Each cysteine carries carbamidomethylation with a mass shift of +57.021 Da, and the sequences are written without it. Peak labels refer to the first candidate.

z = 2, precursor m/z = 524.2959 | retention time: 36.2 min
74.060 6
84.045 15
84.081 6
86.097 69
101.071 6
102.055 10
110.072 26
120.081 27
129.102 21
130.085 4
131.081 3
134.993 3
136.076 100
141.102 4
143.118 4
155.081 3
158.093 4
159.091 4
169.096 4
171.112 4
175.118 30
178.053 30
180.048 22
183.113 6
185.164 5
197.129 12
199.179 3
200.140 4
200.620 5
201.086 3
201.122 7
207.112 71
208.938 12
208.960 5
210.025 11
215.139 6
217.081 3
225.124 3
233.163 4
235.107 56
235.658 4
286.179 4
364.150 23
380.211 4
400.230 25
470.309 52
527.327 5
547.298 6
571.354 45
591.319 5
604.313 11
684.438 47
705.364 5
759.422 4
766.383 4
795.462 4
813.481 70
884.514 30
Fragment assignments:
| m/z | ion |
|---|---|
| 175.118 | y1 +R |
| 470.309 | y4 +PVV |
| 235.658 | y4 2+ |
| 571.354 | y5 +T |
| 286.179 | y5 2+ |
| 684.438 | y6 +L |
| 813.481 | y7 +E |
| 884.514 | y8 +A |
| 235.107 | b2 +YA |
| 364.150 | b3 +E |
| 158.093 | y1-NH3 |
| 795.462 | y7-H2O |
| 207.112 | a2 |
| 197.129 | int(PV) |
| 201.086 | int(AE) |
| 215.139 | int(LT) |
| 74.060 | imm T |
| 84.045 | imm E-H2O |
| 86.097 | imm L/I |
| 102.055 | imm E |
| 136.076 | imm Y |
Putative peptide: YAELTPVVR (0.99)
Theoretical neutral mass: 1046.5760 Da | Matched intensity: 68% | Bond coverage: 6 of 8 | Species: Amycolatopsis mediterranei | Residues whose order the peaks leave open: P6-V8

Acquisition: Sample: Amycolatopsis mediterranei S699. Recorded for this sample: material: cells. The sample was digested using trypsin. The peptides were measured on Q Exactive.